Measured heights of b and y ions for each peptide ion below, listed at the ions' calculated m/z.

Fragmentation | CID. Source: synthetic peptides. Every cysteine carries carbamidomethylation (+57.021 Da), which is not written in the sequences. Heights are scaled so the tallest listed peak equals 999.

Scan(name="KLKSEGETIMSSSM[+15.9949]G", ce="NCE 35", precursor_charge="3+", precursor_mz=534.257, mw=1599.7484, peak_mz=[223.075,229.160,242.186,310.107,322.192,370.281,386.714,397.139,437.237,457.313,484.171,559.300,586.356,602.816,615.211,643.377,646.332,680.292,689.848,728.295,736.834,763.365,772.420,829.343,873.468,958.386,986.552,1015.407,1117.592,1144.450,1204.624,1231.482,1291.656], abundance=[176,6,33,77,7,16,42,81,46,18,238,395,20,372,183,28,568,21,999,48,65,218,22,15,12,2,12,2,1,1,1,1,1], label=["y2","b4++","b2","y3","b6++","b3","b7++","y4","b8++","b4","y5","b10++","b5","b11++","y6","b6","b12++","y13++","b13++","y7","y14++","b14++","b7","y8","b8","y9","b9","y10","b10","y11","b11","y12","b12"])

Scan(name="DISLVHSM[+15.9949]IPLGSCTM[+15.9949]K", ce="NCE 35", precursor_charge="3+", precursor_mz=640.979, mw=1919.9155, peak_mz=[198.102,229.118,278.117,294.148,316.150,321.633,333.184,350.144,395.196,429.234,450.218,455.212,506.760,511.754,528.303,555.227,555.287,585.272,628.788,665.362,683.855,697.317,699.280,746.852,752.394,763.871,803.393,812.364,814.395,846.910,887.912,899.429,903.452,909.417,1012.513,1022.501,1109.566,1169.536,1222.650], abundance=[3,58,3,13,25,8,9,3,8,16,55,681,212,81,52,159,159,20,110,37,16,68,254,69,4,20,22,78,15,999,50,162,51,409,405,3,18,2,8], label=["y3++","b2","y4++","y2","b3","y5++","b6++","y6++","y3","b4","b8++","y8++","b9++","y9++","b5","y4","b10++","y10++","y11++","b6","b13++","y12++","y6","y13++","b7","b14++","y14++","y7","b15++","y15++","b16++","b8","y16++","y8","b9","y9","b10","y10","b11"])

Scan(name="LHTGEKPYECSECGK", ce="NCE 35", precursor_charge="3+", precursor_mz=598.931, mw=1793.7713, peak_mz=[204.134,205.113,251.150,269.635,352.198,364.165,370.639,382.208,409.219,463.740,493.208,528.261,538.262,565.218,580.240,608.277,629.266,666.357,693.787,716.314,722.298,740.270,772.821,796.329,841.351,869.313,926.473,1032.376,1055.516,1129.429,1257.524], abundance=[4,3,203,1,23,35,5,1,1,4,5,10,7,66,25,1,42,11,15,12,209,38,999,4,10,25,1,7,3,41,3], label=["y2","b4++","b2","b5++","b3","y3","y6++","b7++","b4","b8++","y4","b9++","b5","y9++","y5","b10++","y10++","b6","y11++","b12++","y12++","y6","y13++","b13++","y14++","y7","b8","y8","b9","y9","y10"])